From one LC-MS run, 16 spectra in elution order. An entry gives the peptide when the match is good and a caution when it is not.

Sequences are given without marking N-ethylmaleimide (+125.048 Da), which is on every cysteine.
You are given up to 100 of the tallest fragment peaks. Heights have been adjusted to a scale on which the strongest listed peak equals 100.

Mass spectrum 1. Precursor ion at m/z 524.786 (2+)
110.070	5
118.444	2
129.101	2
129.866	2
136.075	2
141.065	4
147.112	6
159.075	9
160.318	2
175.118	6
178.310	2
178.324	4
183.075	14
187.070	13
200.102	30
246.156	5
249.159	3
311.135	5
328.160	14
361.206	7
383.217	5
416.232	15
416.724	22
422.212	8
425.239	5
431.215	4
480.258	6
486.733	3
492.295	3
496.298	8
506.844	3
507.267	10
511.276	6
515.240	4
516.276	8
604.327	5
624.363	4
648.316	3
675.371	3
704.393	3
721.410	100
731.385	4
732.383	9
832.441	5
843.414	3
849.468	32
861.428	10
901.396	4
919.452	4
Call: AQQPLQHAR
Confidence: 99%
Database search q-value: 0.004; Order not shown by the fragments: A1-Q2
Explained peaks:
imm H	110.070
y1	175.118
b2-NH3	183.075
b2	200.102
y2	246.156
b3-NH3	311.135
b3	328.160
y6^2	361.206
y3	383.217
y7-NH3^2	416.724
y7^2	425.239
y4	511.276
parent-NH3^2	516.276
y5	624.363
y6-NH3	704.393
y6	721.410
y7-NH3	832.441
y7	849.468

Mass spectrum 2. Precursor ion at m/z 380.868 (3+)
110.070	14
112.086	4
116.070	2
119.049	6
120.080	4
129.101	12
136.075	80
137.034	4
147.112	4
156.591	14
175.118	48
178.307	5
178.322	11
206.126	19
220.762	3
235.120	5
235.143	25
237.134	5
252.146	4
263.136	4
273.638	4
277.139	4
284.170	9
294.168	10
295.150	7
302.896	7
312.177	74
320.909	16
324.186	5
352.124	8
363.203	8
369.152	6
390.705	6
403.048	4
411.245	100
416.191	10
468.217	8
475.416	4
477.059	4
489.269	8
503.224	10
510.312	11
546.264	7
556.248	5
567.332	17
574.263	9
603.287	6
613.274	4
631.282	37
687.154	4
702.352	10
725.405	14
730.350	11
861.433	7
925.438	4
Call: YVH[Oxidation]SAGVVHR
Confidence: 90%
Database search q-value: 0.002; Order not shown by the fragments: none
Explained peaks:
imm H	110.070
imm R-NH3	112.086
imm Y	136.075
y2^2	156.591
y1	175.118
y3^2	206.126
a2	235.143
int. VH	237.134
b2	263.136
y5^2	284.170
y2-H2O	294.168
y2-NH3	295.150
y2	312.177
y7^2	363.203
int. H[Oxidation]SAG	369.152
y3	411.245
b3	416.191
y9^2	489.269
b4	503.224
y4	510.312
a5	546.264
b5-H2O	556.248
y5	567.332
b5	574.263
a6	603.287
b6-H2O	613.274
b6	631.282
a7	702.352
y7	725.405
b7	730.350
y8-NH3	861.433

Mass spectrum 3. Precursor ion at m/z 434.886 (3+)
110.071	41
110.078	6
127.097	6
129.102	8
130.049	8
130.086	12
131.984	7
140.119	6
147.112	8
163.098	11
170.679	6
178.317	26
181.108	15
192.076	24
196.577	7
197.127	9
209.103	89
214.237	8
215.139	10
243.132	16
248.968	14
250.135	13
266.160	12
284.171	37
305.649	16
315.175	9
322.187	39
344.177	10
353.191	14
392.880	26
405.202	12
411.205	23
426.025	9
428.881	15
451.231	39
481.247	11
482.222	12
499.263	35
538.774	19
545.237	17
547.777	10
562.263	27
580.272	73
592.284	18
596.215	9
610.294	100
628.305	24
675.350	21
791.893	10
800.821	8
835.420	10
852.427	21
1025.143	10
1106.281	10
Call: AHLEELE[Dehydrated]SQHK
Confidence: 80%
Other candidates: AHLEE[Dehydrated]LESQHK [10%]
Explained peaks (best match):
imm H	110.071
y1-H2O	129.102
y1-NH3	130.086
y1	147.112
a2	181.108
b2	209.103
int. LE-CO	215.139
int. LE	243.132
y4^2	250.135
y2-H2O	266.160
y2	284.171
y5^2	305.649
b3	322.187
y6-H2O^2	353.191
y10^3	411.205
parent-H2O^3	428.881
b4	451.231
y4-H2O	481.247
y4	499.263
y9-H2O^2	538.774
y9^2	547.777
b5-H2O	562.263
b5	580.272
y5-H2O	592.284
y5	610.294
b6-H2O	675.350
y7	852.427

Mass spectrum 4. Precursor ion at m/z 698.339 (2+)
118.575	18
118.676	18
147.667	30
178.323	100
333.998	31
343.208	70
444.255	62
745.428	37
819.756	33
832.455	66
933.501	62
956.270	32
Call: SSSSNTSSTLTPAR
Confidence: 90%
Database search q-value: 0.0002; Protein: Proteophosphoglycan ppg4 (FGENESH: predicted gene_16.146, A0A0K3CNP3); Order not shown by the fragments: S1-N5, S8-L10, P12-R14
Explained peaks:
y3	343.208
y4	444.255
y7	745.428
y8	832.455
y9	933.501

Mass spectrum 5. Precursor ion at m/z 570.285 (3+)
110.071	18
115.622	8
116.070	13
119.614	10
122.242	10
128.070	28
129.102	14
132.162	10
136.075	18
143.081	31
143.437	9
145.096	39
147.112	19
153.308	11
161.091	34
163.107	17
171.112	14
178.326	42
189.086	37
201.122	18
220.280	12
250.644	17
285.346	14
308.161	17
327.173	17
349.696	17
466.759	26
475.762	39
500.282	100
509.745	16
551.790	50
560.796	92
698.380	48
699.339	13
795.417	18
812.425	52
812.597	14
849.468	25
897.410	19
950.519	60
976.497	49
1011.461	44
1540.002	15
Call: TSTWHQGVNPTPAGQK
Confidence: 90%
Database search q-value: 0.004; Order not shown by the fragments: T1-S2, T3-V8, P10-T11, P12-Q15
Explained peaks:
imm H	110.071
y1-H2O	129.102
y1	147.112
a2	161.091
b2	189.086
y5^2	250.644
y7^2	349.696
y5	500.282
y7	698.380
y8	812.425
b8	897.410
b9	1011.461

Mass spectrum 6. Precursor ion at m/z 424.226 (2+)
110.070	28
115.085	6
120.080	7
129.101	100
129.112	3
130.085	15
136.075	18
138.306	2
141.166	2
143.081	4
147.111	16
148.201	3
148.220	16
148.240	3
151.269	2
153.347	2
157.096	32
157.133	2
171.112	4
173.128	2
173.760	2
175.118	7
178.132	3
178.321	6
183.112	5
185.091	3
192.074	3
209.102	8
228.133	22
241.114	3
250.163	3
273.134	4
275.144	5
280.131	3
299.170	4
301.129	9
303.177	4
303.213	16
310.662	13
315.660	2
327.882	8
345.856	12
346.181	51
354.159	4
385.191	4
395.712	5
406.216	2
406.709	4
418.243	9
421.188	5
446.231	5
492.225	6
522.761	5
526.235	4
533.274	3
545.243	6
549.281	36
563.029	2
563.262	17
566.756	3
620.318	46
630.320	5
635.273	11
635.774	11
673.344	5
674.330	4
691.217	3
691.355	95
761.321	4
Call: GVAAMDRK
Confidence: 99%
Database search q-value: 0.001; Order not shown by the fragments: none
Explained peaks:
int. AA-CO	115.085
a2	129.101
imm R	129.112
y1-NH3	130.085
int. AA	143.081
y1	147.111
b2	157.096
int. VA	171.112
b3	228.133
y4^2	275.144
b4	299.170
y2	303.213
y5^2	310.662
y6^2	346.181
y7^2	395.712
y3	418.243
b6	545.243
y4	549.281
y5	620.318
y6-H2O	673.344
y6-NH3	674.330
y6	691.355

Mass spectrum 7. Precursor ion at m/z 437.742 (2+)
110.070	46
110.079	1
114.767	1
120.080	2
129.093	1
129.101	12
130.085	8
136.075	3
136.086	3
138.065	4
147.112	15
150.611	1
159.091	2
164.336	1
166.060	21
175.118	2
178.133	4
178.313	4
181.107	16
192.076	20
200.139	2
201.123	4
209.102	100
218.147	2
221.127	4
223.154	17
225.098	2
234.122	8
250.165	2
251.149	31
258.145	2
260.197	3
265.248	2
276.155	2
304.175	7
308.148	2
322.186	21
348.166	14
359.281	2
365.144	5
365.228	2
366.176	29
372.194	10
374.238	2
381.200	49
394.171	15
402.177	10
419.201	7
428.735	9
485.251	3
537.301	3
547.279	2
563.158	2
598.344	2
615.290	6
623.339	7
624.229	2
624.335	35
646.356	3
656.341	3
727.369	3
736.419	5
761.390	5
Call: IHSYNLK
Confidence: 99%
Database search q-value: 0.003; Order not shown by the fragments: none
Explained peaks:
imm H	110.070
y1-H2O	129.101
y1-NH3	130.085
imm Y	136.075
y1	147.112
a2	223.154
b2	251.149
y2	260.197
b5^2	308.148
int. SYN	365.144
y6-H2O^2	372.194
y3	374.238
y6^2	381.200
parent-H2O^2	428.735
y4	537.301
b5	615.290
y5	624.335
y6	761.390

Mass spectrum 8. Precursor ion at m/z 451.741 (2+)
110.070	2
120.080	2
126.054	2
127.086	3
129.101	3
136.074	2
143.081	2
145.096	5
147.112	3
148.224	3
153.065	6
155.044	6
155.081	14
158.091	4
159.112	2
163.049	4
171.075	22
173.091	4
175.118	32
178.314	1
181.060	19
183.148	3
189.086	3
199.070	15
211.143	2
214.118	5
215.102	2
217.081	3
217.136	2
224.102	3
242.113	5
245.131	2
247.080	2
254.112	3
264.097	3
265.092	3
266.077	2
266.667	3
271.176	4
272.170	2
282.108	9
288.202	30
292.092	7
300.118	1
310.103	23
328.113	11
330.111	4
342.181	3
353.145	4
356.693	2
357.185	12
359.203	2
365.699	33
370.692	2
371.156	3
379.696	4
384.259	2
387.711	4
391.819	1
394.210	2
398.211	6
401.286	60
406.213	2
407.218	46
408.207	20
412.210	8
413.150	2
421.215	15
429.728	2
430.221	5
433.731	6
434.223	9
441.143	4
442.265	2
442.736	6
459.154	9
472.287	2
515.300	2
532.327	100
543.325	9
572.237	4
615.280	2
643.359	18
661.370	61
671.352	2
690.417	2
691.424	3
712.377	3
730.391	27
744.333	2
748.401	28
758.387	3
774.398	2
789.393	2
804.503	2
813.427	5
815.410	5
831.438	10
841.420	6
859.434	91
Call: ATS[Dehydrated]EMLLR
Confidence: 75%
Other candidates: AT[Dehydrated]SEMLLR [10%]
Explained peaks (best match):
int. TS[Dehydrated]-CO	143.081
a2	145.096
int. TS[Dehydrated]-H2O	153.065
b2-H2O	155.081
y1-NH3	158.091
int. TS[Dehydrated]	171.075
b2	173.091
y1	175.118
int. S[Dehydrated]E-H2O	181.060
int. S[Dehydrated]E	199.070
a3	214.118
int. ML-CO	217.136
b3-H2O	224.102
b3	242.113
int. ML	245.131
y4^2	266.667
y2-NH3	271.176
int. TS[Dehydrated]E-H2O	282.108
y2	288.202
int. TS[Dehydrated]E	300.118
int. S[Dehydrated]EM	330.111
b4-H2O	353.145
y6-H2O^2	356.693
y6-NH3^2	357.185
y6^2	365.699
b4	371.156
y3-NH3	384.259
y3	401.286
y7-H2O^2	407.218
parent-H2O^2	442.736
y4-NH3	515.300
y4	532.327
b6	615.280
y5-H2O	643.359
y5	661.370
y6-H2O	712.377
y6	730.391
y7-H2O	813.427
y7	831.438

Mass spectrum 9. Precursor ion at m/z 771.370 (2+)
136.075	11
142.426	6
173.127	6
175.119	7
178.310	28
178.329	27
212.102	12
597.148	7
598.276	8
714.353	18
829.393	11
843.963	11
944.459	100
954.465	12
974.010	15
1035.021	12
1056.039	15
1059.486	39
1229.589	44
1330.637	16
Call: NPTGIDPTQEQWR
Confidence: 99%
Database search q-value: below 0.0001; Order not shown by the fragments: G4-I5, P7-W12
Explained peaks:
y1	175.119
b2	212.102
b6	598.276
y12^2	714.353
y6-H2O	829.393
y7	944.459
y8	1059.486
y10	1229.589
y11	1330.637

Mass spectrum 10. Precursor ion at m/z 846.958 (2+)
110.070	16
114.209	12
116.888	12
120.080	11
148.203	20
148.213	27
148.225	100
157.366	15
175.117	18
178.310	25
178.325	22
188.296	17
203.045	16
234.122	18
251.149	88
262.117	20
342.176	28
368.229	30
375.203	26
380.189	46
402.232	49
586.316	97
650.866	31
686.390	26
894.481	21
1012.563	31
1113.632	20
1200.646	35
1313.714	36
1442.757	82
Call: LHELSTGRPPLVATAM
Confidence: 90%
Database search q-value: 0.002; Order not shown by the fragments: L1-H2, S5-T6, G7-R8, P9-V12, T14-M16
Explained peaks:
imm H	110.070
b2	251.149
b3	380.189
b12^2	650.866
b13^2	686.390
b8	894.481
y10	1012.563
y12	1200.646
y13	1313.714
y14	1442.757

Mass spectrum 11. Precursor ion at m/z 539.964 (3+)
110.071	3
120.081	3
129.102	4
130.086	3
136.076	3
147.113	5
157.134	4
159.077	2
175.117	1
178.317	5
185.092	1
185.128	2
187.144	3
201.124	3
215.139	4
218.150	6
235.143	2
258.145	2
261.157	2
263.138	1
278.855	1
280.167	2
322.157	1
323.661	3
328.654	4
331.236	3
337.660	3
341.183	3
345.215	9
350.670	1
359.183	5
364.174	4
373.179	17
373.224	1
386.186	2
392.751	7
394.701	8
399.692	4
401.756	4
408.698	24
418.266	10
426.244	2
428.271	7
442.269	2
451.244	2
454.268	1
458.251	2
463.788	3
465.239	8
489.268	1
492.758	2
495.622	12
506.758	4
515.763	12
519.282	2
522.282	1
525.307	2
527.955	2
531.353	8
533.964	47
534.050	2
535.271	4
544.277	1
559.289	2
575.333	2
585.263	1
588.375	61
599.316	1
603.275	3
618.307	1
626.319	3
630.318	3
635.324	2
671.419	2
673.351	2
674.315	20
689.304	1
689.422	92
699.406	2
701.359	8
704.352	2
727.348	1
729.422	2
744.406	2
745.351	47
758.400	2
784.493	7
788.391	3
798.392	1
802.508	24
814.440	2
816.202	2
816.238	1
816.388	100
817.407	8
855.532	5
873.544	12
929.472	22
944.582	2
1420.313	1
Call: N[Deamidated]TRETAAALTGLSLAK
Confidence: 85%
Other candidates: anything else [15%]
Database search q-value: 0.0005; Order not shown by the fragments: N1-T5
Explained peaks:
y1-H2O	129.102
y1-NH3	130.086
y1	147.113
int. AL-CO	157.134
int. TG	159.077
int. AL	185.128
int. LT-CO	187.144
y2-NH3	201.124
int. LT	215.139
y2	218.150
int. GLS	258.145
b6-H2O^2	328.654
y3	331.236
b6^2	337.660
y7^2	345.215
b7-H2O^2	364.174
y8-H2O^2	392.751
b8-H2O^2	399.692
y8^2	401.756
b8^2	408.698
y4	418.266
y9-H2O^2	428.271
y10-H2O^2	463.788
b9^2	465.239
b10-H2O^2	506.758
b10^2	515.763
y5	531.353
parent-H2O^3	533.964
b11-H2O^2	535.271
b11^2	544.277
b5-H2O	585.263
y6	588.375
b5	603.275
b13-H2O^2	635.324
b6	674.315
y7	689.422
b7	745.351
y8-H2O	784.493
a8	788.391
y8	802.508
b8	816.388
y9-H2O	855.532
y9	873.544
b9	929.472
y10	944.582

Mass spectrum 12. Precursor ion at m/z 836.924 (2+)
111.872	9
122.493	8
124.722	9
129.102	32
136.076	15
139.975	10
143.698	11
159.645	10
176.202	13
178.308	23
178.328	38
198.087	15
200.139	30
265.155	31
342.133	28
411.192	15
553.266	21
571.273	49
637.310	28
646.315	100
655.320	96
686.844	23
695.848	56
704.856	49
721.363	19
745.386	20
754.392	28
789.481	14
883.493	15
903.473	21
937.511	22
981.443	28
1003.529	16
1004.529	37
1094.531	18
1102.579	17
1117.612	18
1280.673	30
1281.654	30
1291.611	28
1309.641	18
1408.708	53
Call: KTPDEPPTDLNTVVF
Confidence: 90%
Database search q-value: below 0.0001; Order not shown by the fragments: K1-E5, P6-D9, N11-T12
Explained peaks:
y2	265.155
int. PDE	342.133
int. PPTD	411.192
b5-H2O	553.266
b5	571.273
b12-H2O^2	646.315
b12^2	655.320
b13-H2O^2	695.848
b13^2	704.856
b14-H2O^2	745.386
b14^2	754.392
b9	981.443
b10	1094.531
y10	1102.579
b12-H2O	1291.611
b12	1309.641
b13	1408.708

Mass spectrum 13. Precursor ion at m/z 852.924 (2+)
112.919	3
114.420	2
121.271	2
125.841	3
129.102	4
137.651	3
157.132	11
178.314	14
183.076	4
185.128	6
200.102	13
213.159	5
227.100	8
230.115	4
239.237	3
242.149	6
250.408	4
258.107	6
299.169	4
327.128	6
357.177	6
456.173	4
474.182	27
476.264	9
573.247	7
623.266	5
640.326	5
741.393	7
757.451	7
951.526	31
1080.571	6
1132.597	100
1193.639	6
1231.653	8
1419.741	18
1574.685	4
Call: DTQEVPYDAGLEVLR
Confidence: 60%
Other candidates: anything else [40%]
Explained peaks:
int. VL	213.159
int. AGL	242.149
int. QE	258.107
b3-H2O	327.128
int. QEV	357.177
b4-H2O	456.173
b4	474.182
b5	573.247
y7	757.451
y10	1132.597
y11	1231.653

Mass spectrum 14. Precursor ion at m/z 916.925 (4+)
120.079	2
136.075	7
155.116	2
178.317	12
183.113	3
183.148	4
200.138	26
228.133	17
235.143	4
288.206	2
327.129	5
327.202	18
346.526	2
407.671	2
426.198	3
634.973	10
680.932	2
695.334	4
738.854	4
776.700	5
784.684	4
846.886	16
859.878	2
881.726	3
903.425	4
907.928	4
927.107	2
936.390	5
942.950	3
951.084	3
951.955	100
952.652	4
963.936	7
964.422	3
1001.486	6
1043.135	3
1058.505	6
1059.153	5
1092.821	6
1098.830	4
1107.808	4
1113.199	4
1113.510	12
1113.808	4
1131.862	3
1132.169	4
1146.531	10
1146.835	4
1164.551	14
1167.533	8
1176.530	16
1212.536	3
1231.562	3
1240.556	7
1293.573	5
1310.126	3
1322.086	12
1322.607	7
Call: NLVYSSSATVYGAPDNVPISESSPLRPESCYGR and an aluminium ion in place of three protons (+23.958 Da), position not fixed by the fragments
Confidence: 40%
Other candidates: anything else [60%]
Explained peaks:
imm Y	136.075
a2	200.138
b2	228.133
b3	327.202
y16^3	634.973
y11^2	695.334
y12^2	738.854
y20^3	784.684
y14^2	846.886
y23^3	881.726
y15^2	903.425
y7	936.390
y16-H2O^2	942.950
y16^2	951.955
y17^2	1001.486
y18^2	1058.505
y29^3	1059.153
y30^3	1113.510
y31^3	1146.531
y20-H2O^2	1167.533
y20^2	1176.530
y22-H2O^2	1231.562
y22^2	1240.556
y23^2	1322.086

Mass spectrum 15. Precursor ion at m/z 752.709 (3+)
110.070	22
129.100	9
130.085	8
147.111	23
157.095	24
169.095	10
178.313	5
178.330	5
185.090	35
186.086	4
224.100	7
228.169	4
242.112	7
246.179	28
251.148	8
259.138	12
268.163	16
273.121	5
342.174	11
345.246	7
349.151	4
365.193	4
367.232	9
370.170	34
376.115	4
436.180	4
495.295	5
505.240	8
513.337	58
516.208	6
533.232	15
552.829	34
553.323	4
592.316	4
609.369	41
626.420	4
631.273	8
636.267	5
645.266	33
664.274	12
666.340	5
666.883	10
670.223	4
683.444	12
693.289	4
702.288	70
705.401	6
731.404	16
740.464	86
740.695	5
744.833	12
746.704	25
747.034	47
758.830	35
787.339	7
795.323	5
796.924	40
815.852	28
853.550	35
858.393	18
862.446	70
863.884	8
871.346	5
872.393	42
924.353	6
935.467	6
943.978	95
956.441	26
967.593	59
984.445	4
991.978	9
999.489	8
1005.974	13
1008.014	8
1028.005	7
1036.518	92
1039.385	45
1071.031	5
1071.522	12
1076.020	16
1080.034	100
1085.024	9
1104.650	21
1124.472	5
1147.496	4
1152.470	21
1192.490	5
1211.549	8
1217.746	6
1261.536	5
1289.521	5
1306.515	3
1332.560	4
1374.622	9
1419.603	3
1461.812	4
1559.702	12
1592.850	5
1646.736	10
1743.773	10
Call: PSGQYMMEDLHNIGGIPAVVK
Confidence: 99%
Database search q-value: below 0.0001; Order not shown by the fragments: P17-A18
Explained peaks:
imm H	110.070
y1-H2O	129.100
y1-NH3	130.085
y1	147.111
a2	157.095
int. PA	169.095
b2	185.090
int. GQ	186.086
b3-H2O	224.100
y2-H2O	228.169
b3	242.112
y2	246.179
int. LH	251.148
int. GIP	268.163
int. SGQ	273.121
a4	342.174
y3	345.246
int. GQY	349.151
int. LHN	365.193
int. PAVV	367.232
b4	370.170
int. MED	376.115
int. SGQY	436.180
a5	505.240
y5	513.337
b5-NH3	516.208
b5	533.232
y11^2	552.829
y12^2	609.369
y6	626.420
b11-H2O^2	636.267
b11^2	645.266
b6	664.274
y13^2	666.883
y7	683.444
b12-H2O^2	693.289
b12^2	702.288
y14^2	731.404
y8	740.464
parent-H2O^3	746.704
parent-NH3^3	747.034
b13^2	758.830
b14^2	787.339
b7	795.323
y15^2	796.924
b15^2	815.852
y9	853.550
y16^2	862.446
b16-NH3^2	863.884
b16^2	872.393
b8	924.353
y17-NH3^2	935.467
y17^2	943.978
b18^2	956.441
y10	967.593
y18-NH3^2	999.489
b19^2	1005.974
y18^2	1008.014
y19-NH3^2	1028.005
y19^2	1036.518
b9	1039.385
y20-H2O^2	1071.031
y20-NH3^2	1071.522
y20^2	1080.034
y11	1104.650
a10	1124.472
b10	1152.470
y12	1217.746
a11	1261.536
b11	1289.521
y14	1461.812
y15	1592.850
b16	1743.773

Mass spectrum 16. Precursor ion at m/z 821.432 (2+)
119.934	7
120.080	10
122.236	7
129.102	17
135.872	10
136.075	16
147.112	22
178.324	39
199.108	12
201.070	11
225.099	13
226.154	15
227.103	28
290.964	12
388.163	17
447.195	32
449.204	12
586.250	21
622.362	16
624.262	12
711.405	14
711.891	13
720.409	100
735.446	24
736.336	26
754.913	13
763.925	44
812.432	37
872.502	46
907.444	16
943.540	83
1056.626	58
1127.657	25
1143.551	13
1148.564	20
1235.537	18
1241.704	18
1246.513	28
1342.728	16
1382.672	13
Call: DSPTNALAHIQSFIK
Confidence: 99%
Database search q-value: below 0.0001; Order not shown by the fragments: S12-F13
Explained peaks:
imm F	120.080
y1-H2O	129.102
y1	147.112
int. PT	199.108
b6	586.250
y5	622.362
y13-H2O^2	711.405
y13-NH3^2	711.891
y13^2	720.409
y6	735.446
y14-H2O^2	754.913
y14^2	763.925
parent-H2O^2	812.432
y7	872.502
b9	907.444
y8	943.540
y9	1056.626
y10	1127.657
b11	1148.564
y11	1241.704
y12	1342.728
b13	1382.672

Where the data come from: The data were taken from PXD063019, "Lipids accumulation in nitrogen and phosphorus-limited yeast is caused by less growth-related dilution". Organisms in this study: Yarrowia lipolytica and Rhodotorula toruloides. Conditions of this sample: strain: IFO0880; material: cells; method: label-free data-dependent acquisition, Orbitrap Fusion Lumos. The protease used was trypsin. The method of fragmentation was HCD.